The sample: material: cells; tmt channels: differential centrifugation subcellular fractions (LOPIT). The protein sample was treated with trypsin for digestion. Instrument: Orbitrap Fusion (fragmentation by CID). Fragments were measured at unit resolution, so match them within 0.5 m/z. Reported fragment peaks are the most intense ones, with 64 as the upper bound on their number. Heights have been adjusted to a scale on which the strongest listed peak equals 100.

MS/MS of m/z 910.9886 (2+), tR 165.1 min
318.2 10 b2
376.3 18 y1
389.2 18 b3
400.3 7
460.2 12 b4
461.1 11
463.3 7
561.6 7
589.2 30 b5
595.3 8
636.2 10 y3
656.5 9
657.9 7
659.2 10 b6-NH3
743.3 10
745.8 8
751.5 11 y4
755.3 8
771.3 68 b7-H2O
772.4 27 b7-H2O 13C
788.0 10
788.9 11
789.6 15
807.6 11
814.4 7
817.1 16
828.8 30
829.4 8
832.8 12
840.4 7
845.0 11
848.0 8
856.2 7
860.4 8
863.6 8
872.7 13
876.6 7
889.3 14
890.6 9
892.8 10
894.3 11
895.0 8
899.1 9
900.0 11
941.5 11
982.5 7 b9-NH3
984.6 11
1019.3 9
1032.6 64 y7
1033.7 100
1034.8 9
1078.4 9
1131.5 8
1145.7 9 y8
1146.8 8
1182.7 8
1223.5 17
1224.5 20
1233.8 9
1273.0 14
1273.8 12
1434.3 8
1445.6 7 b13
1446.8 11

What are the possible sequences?
1. [Acetyl]-M[Oxidation]QAAESLPIADFLK[TMT6plex]: secure, 99%

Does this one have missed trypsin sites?
Count: 0.